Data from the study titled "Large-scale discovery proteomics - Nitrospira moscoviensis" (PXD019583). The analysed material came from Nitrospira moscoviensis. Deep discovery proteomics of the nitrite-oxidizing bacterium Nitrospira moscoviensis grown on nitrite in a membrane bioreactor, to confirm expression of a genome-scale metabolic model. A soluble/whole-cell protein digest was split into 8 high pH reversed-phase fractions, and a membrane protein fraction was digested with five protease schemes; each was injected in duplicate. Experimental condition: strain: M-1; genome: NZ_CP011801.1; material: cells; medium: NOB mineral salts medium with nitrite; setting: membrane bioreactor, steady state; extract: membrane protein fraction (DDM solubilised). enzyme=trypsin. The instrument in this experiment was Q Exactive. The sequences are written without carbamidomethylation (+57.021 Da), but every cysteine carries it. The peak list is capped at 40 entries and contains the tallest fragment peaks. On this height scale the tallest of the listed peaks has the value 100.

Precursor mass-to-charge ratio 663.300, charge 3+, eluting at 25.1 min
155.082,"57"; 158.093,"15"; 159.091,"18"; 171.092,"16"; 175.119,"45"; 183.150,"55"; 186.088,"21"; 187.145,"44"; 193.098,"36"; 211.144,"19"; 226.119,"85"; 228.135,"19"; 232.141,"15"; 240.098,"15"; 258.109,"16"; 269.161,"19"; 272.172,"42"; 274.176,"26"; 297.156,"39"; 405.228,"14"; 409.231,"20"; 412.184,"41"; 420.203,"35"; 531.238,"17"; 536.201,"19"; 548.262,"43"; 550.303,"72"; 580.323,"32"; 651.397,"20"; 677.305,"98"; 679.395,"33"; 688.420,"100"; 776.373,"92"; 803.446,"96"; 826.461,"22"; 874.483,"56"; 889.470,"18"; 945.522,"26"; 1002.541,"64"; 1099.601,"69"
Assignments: y1 +R (175.119), y2 +G (232.141), y4 +GM (420.203), y5 +Q (548.262), y6 +E (677.305), y7 +V (776.373), b4 (536.201), y1-NH3 (158.093), y5-NH3 (531.238)
Candidates, best first:
#1 YDQEYTNANIVEQGMGR 0.99
Modified residues: none
Elemental formula: C83H126N24O31S
Calculated monoisotopic mass: 1986.8742 Da
Intensity explained: 24%
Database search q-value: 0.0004
From protein: Putative monohem cytochrome c (NITMOv2_3641, A0A0K2GGE8)
Position in protein: 206-222
Taxon: Nitrospira moscoviensis